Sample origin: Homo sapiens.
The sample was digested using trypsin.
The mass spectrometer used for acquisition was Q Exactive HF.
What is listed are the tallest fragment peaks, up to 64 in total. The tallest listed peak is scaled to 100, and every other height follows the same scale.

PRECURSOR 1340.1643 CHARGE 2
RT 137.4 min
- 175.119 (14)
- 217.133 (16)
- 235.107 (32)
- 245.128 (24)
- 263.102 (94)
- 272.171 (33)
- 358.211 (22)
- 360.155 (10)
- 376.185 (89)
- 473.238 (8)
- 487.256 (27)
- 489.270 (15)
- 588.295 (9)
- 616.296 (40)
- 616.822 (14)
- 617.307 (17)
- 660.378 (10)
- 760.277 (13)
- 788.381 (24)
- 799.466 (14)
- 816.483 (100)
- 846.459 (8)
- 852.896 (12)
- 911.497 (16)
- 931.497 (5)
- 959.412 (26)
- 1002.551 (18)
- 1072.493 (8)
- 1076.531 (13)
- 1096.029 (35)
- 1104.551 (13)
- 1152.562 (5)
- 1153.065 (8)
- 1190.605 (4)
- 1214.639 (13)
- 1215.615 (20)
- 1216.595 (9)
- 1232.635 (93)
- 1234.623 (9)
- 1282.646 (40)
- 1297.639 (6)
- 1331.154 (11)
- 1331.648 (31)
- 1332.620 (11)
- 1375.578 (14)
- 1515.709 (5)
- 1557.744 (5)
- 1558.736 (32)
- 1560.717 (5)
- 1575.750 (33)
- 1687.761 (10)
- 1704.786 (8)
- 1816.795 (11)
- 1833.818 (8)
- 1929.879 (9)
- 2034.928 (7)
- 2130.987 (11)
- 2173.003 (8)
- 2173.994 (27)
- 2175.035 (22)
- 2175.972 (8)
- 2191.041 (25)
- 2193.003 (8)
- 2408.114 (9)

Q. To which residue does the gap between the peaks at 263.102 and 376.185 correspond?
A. Delta = 113.083; match: leucine or isoleucine (L/I) (residue mass 113.084).

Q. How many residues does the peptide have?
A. Length: 22 residues.

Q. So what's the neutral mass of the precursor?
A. A neutral mass of 2678.314 Da follows from (m/z − 1.00728) × 2.

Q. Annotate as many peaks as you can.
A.
175.119,y1
217.133,int. PF-CO
235.107,a2
245.128,int. PF
263.102,b2
272.171,y2
358.211,int. LPF
376.185,b3
487.256,int. PFLE
489.270,b4
616.296,int. PFLEE
788.381,y13^2
799.466,y6-NH3
816.483,y6
852.896,y14^2
931.497,y7
1002.551,y8
1096.029,y18^2
1104.551,b9
1152.562,y19^2
1153.065,y19^2 iso1
1214.639,y10-H2O
1215.615,y10-NH3
1232.635,y10
1282.646,y21^2
1331.154,parent-H2O^2
1331.648,parent-NH3^2
1557.744,y13-H2O
1558.736,y13-NH3
1575.750,y13
1687.761,y14-NH3
1704.786,y14
1816.795,y15-NH3
1833.818,y15
1929.879,y16-NH3
2173.003,y18-H2O
2173.994,y18-NH3
2191.041,y18
2408.114,b20

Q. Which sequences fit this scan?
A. DFLLPFLEEPMDTEADLQFRPR
Est. probability: 99%

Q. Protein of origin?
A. 26S proteasome non-ATPase regulatory subunit 3 (PSMD3, O43242), residues 129 to 150.

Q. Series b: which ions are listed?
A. b2, b3, b4, b9 and b20.

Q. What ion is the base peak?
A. The ion y6 gives the peak at m/z 816.483; it corresponds to the last 6 residues (LQFRPR), charge 1+.

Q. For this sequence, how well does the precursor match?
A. Against the calculated m/z of 1340.1598, the error is +3.4 ppm.